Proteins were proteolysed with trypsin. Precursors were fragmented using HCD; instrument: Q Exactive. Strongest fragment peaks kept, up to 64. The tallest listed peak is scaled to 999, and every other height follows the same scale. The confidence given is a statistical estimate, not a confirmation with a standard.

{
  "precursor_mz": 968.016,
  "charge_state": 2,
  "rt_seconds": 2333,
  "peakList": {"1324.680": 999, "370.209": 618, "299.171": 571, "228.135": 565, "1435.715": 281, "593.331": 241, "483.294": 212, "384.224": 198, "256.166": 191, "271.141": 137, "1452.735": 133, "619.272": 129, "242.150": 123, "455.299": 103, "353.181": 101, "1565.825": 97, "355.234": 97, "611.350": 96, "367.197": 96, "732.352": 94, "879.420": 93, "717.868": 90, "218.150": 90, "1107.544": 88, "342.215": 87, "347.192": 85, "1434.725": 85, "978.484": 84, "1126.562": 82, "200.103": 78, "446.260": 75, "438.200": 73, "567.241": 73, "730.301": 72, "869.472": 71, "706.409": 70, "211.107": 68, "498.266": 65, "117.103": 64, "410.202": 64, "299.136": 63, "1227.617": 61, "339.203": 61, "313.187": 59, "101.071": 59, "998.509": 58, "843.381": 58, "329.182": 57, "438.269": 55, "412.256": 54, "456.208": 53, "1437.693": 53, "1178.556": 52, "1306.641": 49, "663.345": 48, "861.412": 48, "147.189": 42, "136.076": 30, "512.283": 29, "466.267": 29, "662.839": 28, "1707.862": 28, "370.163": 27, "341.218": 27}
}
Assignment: VQAAIQPTGAEYIFVEAK
Certainty: confident, 99%
Other possibilities: none
Modifications: none; Molecular formula: C89H139N21O27; Monoisotopic mass: 1934.0149 Da; Precursor neutral mass: 1934.017 Da; Order taken from the database: V1-Q2, G9-A10, A17-K18
Annotated peaks: 101.071 -> imm Q; 136.076 -> imm Y; 200.103 -> int QA; 211.107 -> b2-NH3; 218.150 -> y2; 228.135 -> b2; 242.150 -> int IQ; 256.166 -> int AAI; 271.141 -> int QAA; 299.171 -> b3; 313.187 -> int AIQ; 329.182 -> y3-H2O; 339.203 -> int IQP; 342.215 -> a4; 347.192 -> y3; 353.181 -> b4-NH3; 370.209 -> b4; 384.224 -> int QAAI; 446.260 -> y4; 455.299 -> a5; 456.208 -> int PTGAE; 466.267 -> b5-NH3; 483.294 -> b5; 593.331 -> y5; 611.350 -> b6; 619.272 -> int PTGAEY; 662.839 -> y12²⁺; 706.409 -> y6; 717.868 -> y13-H2O²⁺; 869.472 -> y7; 998.509 -> y8; 1126.562 -> y10; 1227.617 -> y11; 1324.680 -> y12; 1434.725 -> y13-H2O; 1435.715 -> y13-NH3; 1452.735 -> y13; 1565.825 -> y14; 1707.862 -> y16